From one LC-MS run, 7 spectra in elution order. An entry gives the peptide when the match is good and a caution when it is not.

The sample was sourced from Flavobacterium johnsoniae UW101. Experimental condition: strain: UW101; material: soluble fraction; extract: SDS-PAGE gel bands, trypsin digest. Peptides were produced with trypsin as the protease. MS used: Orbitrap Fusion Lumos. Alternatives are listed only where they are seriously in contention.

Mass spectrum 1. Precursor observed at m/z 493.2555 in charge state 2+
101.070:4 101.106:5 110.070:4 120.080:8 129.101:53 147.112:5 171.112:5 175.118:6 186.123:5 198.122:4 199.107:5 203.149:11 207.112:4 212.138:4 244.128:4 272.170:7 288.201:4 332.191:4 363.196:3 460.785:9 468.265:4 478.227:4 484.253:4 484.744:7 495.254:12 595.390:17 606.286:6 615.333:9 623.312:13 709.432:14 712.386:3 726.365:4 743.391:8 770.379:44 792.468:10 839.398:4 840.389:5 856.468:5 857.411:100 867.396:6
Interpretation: KSFQYER(me2), 0.90
Formula: C45H68N12O13
Theoretical neutral mass: 984.5029 Da
Explained intensity: 57%
Cleavages seen: 6 of 6
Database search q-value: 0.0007
Explained peaks:
- y6, 857.411
- y5, 770.379
- y4, 623.312
- y3, 495.254
- y1, 203.149
- F immonium, 120.080
- prec-NH3++, 484.744
- y4-NH3, 606.286
- b2-NH3, 199.107
- y6-NH3, 840.389
- a1, 101.106
- y1-NH3, 186.123
- y6-H2O, 839.398
- Q immonium, 101.070
- y3-NH3, 478.227
- prec-H2O++, 484.253
- b2-H2O, 198.122
- y2, 332.191

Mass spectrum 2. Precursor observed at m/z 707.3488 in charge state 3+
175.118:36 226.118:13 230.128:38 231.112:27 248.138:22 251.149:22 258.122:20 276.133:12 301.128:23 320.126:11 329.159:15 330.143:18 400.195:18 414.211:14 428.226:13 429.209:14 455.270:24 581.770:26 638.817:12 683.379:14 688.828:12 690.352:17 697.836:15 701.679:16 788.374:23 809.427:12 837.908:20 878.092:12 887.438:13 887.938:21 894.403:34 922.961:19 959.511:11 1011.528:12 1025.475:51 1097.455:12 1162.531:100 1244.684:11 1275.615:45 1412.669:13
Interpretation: QFAVVYHLHNW(diox)FENKR, 0.85
Formula: C99H138N28O25
Theoretical neutral mass: 2119.0388 Da
Explained intensity: 74%
Cleavages seen: 9 of 15
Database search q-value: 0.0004
Explained peaks:
- y8, 1162.531
- y7, 1025.475
- y9, 1275.615
- y1, 175.118
- y6-NH3, 894.403
- y8++, 581.770
- internal YH, 301.128
- y11++, 788.374
- internal HL, 251.149
- a2, 248.138
- y13++ isotope, 887.938
- b2-H2O, 258.122
- y12++, 837.908
- y14++, 922.961
- internal VYH, 400.195
- b3-NH3, 330.143
- b6-H2O, 690.352
- prec-NH3+++, 701.679
- y10-H2O++, 697.836
- b3-H2O, 329.159
- b4-NH3, 429.209
- b7-H2O++, 414.211
- y10, 1412.669
- b4-H2O, 428.226
- y13++, 887.438
- b2, 276.133

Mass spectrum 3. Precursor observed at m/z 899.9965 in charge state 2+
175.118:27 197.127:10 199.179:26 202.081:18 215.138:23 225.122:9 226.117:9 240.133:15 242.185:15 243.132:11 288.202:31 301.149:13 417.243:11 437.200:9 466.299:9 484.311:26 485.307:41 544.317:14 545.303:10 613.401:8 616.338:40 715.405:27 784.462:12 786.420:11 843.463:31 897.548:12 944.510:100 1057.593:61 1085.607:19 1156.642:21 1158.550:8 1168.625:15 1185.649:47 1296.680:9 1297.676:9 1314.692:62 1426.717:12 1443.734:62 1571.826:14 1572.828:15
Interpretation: LLKEEQLTQVAQELR with an M+1 precursor, 0.90
Formula: C78H136N22O26
Theoretical neutral mass: 1796.9996 Da
Explained intensity: 78%
Cleavages seen: 13 of 14
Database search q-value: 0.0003
Explained peaks:
- y8, 944.510
- y11, 1314.692
- y12, 1443.734
- y9, 1057.593
- y10, 1185.649
- y5, 616.338
- y2, 288.202
- y7, 843.463
- y1, 175.118
- y6, 715.405
- b4, 484.311
- a2, 199.179
- internal LT, 215.138
- y13 isotope, 1572.828
- y10-NH3, 1168.625
- internal LK, 242.185
- y13, 1571.826
- y12-NH3, 1426.717
- y13++, 786.420
- y3, 417.243
- internal EL, 243.132
- internal LT-H2O, 197.127
- y4, 545.303
- y11-NH3, 1297.676
- b4-H2O, 466.299
- internal EL-H2O, 225.122
- y11-H2O, 1296.680

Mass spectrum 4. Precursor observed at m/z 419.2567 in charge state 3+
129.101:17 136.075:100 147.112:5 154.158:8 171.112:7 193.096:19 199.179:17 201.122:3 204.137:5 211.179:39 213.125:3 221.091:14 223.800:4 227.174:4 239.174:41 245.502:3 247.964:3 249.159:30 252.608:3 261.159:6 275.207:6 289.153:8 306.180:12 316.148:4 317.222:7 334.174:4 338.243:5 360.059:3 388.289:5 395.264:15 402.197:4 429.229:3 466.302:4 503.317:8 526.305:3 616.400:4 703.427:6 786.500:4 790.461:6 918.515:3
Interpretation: (+26)-VLVGASSLDIKK, 0.90
Theoretical neutral mass: 1254.7547 Da
Explained intensity: 39%
Cleavages seen: 10 of 11
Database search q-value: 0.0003
Explained peaks:
- b2, 239.174
- a2, 211.179
- y1-H2O, 129.101
- b4, 395.264
- y4, 503.317
- y2, 275.207
- y6, 703.427
- y7, 790.461
- y3, 388.289
- y1, 147.112
- b3, 338.243
- b5, 466.302
- y5, 616.400
- internal SLD, 316.148
- y9, 918.515
- internal SLDI, 429.229

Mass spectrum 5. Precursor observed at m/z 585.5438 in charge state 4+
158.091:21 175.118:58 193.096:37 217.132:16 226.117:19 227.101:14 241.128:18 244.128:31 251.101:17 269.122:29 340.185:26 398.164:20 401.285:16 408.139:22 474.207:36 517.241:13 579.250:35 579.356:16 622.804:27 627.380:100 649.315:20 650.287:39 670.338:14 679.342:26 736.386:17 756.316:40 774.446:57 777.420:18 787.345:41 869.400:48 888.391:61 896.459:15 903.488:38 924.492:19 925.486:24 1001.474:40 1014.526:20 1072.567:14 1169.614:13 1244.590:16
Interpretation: GYKDYELIIDKLTHASW(ox)DR, 0.70
Explained peaks:
- y7, 888.391
- y1, 175.118
- b7, 869.400
- y6, 787.345
- b6, 756.316
- y8, 1001.474
- y5, 650.287
- a2, 193.096
- y3-H2O, 474.207
- y4, 579.250
- internal KD, 244.128
- y10++, 622.804
- y11++, 679.342
- internal DYE, 408.139
- y1-NH3, 158.091
- y10, 1244.590
- y11-H2O++, 670.338

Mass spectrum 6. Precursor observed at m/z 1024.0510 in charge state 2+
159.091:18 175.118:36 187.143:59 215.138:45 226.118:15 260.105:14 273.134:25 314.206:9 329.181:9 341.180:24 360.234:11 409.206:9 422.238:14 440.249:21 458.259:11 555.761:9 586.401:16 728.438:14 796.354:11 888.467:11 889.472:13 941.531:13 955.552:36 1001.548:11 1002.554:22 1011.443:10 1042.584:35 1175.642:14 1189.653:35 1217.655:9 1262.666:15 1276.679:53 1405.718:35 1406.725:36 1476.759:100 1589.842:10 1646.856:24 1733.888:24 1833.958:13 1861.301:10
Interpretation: TIVSGIAESFSPE(me)EIIGKR, 0.45; or TIVSGIAESFSPEE(me)IIGKR, 0.45
Explained peaks under the best match:
- y13, 1476.759
- a2, 187.143
- y11, 1276.679
- b2, 215.138
- y12 isotope, 1406.725
- y8, 955.552
- y1, 175.118
- y12, 1405.718
- y10, 1189.653
- y9, 1042.584
- y15, 1646.856
- y16, 1733.888
- b5-H2O, 440.249
- y5, 586.401
- b5, 458.259
- y3, 360.234
- y14, 1589.842
- internal SGIA, 329.181
- b3, 314.206

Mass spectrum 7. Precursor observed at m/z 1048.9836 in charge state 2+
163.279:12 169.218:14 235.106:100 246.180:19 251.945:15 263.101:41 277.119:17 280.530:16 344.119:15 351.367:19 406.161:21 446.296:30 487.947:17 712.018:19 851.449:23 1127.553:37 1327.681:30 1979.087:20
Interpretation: DFENYTSLFELM(diox)ESLVK, 0.40
Explained peaks:
- a2, 235.106
- b2, 263.101
- y9, 1127.553
- y11, 1327.681
- y4, 446.296
- y7, 851.449
- internal ELM(diox), 406.161
- y2, 246.180
- internal FE, 277.119